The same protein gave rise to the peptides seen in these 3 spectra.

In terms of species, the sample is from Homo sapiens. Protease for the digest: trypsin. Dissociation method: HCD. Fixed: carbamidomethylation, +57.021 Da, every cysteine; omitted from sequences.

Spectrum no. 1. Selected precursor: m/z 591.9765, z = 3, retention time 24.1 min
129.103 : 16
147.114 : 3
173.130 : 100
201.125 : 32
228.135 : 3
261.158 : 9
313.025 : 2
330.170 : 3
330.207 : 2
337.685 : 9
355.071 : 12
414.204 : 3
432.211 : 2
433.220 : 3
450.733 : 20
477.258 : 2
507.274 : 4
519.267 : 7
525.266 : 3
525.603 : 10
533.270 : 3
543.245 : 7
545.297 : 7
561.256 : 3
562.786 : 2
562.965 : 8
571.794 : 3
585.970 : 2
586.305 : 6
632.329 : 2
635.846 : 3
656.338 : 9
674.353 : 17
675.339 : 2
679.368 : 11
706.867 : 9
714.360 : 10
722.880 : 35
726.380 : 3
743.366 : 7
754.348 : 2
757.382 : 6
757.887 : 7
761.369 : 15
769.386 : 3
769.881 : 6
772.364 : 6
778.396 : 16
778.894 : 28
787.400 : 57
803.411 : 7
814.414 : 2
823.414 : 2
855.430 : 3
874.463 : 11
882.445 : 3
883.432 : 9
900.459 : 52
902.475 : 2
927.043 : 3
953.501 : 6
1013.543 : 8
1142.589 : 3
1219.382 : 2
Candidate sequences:
1) SLESSKEIPEQRENK (confidence 99%)
Fragment matches: 147.114 [y1+]; 261.158 [y2+]; 674.353 [y5+]; 337.685 [y5++]; 803.411 [y6+]; 900.459 [y7+]; 450.733 [y7++]; 1013.543 [y8+]; 507.274 [y8++]; 1142.589 [y9+]; 571.794 [y9++]; 635.846 [y10++]; 679.368 [y11++]; 722.880 [y12++]; 787.400 [y13++]; 525.266 [y13+++]; 562.965 [y14+++]; 201.125 [b2+]; 330.170 [b3+]; 632.329 [b6+]; 761.369 [b7+]; 874.463 [b8+]; 757.382 [b13++]; 814.414 [b14++]; 129.103 [y1-H2O+]; 882.445 [y7-H2O+]; 883.432 [y7-NH3+]; 562.786 [y9-H2O++]; 714.360 [y12-NH3++]; 778.396 [y13-H2O++]; 778.894 [y13-NH3++]; 743.366 [b7-H2O+]; 953.501 [b9-H2O+]; 477.258 [b9-H2O++]; 173.130 [a2+]; 585.970 [parent-H2O+++]; 586.305 [parent-NH3+++]; 432.211 [int ESSK]; 754.348 [int PEQREN]; 757.887 [b13++ isotope]

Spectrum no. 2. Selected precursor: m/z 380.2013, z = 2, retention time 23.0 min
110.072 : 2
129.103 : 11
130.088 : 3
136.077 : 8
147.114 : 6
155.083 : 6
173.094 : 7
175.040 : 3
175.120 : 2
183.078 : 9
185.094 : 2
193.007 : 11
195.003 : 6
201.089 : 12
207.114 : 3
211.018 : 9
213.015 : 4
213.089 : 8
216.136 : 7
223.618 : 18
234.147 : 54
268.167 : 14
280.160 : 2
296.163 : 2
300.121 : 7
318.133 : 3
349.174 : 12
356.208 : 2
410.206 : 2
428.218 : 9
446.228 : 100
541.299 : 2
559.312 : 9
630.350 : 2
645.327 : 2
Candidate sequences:
1) EAIPDSK (confidence 99%)
Fragment matches: 147.114 [y1+]; 234.147 [y2+]; 349.174 [y3+]; 446.228 [y4+]; 223.618 [y4++]; 559.312 [y5+]; 280.160 [y5++]; 630.350 [y6+]; 201.089 [b2+]; 129.103 [y1-H2O+]; 130.088 [y1-NH3+]; 216.136 [y2-H2O+]; 428.218 [y4-H2O+]; 541.299 [y5-H2O+]; 183.078 [b2-H2O+]; 296.163 [b3-H2O+]; 173.094 [a2+]; 185.094 [int PD-CO]; 213.089 [int PD]; 300.121 [int PDS]

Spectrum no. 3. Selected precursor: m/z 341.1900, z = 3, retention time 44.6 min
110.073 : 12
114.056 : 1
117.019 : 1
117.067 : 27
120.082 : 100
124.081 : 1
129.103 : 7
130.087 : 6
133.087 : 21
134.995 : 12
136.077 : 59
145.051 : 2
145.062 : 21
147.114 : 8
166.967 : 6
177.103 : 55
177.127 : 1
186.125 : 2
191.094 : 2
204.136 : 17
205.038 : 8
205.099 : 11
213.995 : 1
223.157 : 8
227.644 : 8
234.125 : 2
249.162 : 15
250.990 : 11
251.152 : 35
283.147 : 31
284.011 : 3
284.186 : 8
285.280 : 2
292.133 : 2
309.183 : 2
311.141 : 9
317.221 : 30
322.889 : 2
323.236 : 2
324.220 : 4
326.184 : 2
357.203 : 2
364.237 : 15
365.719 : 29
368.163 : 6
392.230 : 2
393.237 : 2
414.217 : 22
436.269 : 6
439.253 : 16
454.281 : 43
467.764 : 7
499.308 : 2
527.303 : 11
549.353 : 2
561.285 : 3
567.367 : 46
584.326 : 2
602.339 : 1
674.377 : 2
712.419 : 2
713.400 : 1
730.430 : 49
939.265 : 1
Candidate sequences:
1) SGFYLHLGK (confidence 99%)
Fragment matches: 147.114 [y1+]; 204.136 [y2+]; 317.221 [y3+]; 454.281 [y4+]; 227.644 [y4++]; 567.367 [y5+]; 284.186 [y5++]; 730.430 [y6+]; 365.719 [y6++]; 439.253 [y7++]; 467.764 [y8++]; 145.062 [b2+]; 292.133 [b3+]; 129.103 [y1-H2O+]; 130.087 [y1-NH3+]; 186.125 [y2-H2O+]; 436.269 [y4-H2O+]; 713.400 [y6-NH3+]; 357.203 [y6-NH3++]; 117.067 [a2+]; 177.103 [int GF-CO]; 205.099 [int GF]; 223.157 [int LH-CO]; 251.152 [int LH]; 283.147 [int FY-CO]; 311.141 [int FY]; 364.237 [int LHL]; 368.163 [int GFY]; 414.217 [int YLH]; 527.303 [int YLHL]; 561.285 [int FYLH]; 110.073 [H immonium]; 120.082 [F immonium]; 136.077 [Y immonium]

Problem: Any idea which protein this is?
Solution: R-spondin-3 (RSPO3, Q9BXY4).

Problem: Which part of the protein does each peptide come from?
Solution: SGFYLHLGK (116-124), EAIPDSK (230-236), SLESSKEIPEQRENK (237-251).

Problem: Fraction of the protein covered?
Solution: 31 of 272 residues covered (11%).